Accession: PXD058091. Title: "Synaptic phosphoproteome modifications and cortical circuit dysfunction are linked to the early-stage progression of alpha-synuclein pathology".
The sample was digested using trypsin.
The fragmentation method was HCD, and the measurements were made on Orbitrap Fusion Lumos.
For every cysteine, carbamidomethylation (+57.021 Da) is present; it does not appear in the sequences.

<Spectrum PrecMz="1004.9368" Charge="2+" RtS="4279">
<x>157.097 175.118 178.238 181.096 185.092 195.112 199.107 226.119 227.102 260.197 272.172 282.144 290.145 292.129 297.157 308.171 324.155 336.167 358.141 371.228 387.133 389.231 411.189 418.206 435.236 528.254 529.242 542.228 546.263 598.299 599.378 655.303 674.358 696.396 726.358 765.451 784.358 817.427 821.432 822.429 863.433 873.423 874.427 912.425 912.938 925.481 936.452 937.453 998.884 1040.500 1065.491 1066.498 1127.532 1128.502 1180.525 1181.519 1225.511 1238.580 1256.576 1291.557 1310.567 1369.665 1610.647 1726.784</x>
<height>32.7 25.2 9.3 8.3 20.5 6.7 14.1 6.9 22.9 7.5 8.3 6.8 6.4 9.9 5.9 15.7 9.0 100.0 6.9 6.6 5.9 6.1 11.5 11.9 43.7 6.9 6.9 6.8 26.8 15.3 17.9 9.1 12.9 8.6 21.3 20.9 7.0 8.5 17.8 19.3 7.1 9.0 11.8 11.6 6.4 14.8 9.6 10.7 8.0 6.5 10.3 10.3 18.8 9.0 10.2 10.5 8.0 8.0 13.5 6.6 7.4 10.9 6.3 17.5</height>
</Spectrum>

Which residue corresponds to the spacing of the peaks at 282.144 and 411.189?
The gap comes to 129.045. The residue that fits is glutamate (E), residue mass 129.043.

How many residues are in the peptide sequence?
Number of residues: 17.

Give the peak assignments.
| m/z | ion |
|---|---|
| 260.20 | y(2) +LK |
| 599.38 | y(5) +PLE |
| 863.43 | y(7) +PS(ph) |
| 1225.51 | y(10) +SDC |
| 185.09 | b(2) +SP |
| 282.14 | b(3) +P |
| 411.19 | b(4) +E |
| 542.23 | b(5) +M |
| 655.30 | b(6) +L |
| 784.36 | b(7) +E |
| 371.23 | y(3)-H2O |
| 765.45 | y(7)-H3PO4 |
| 925.48 | y(8)-H3PO4 |
| 1040.50 | y(9)-H3PO4 |
| 1127.53 | y(10)-H3PO4 |
| 1256.58 | y(11)-H3PO4 |
| 1369.67 | y(12)-H3PO4 |
| 1726.78 | y(15)-H3PO4 |
| 912.43 | y(16)-H3PO4++ |
| 157.10 | a(2) |
| 324.16 | internal PPE |
| 358.14 | internal PEM |

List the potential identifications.
SPPEMLESDCPS(ph)PLELK (almost certain, 99%)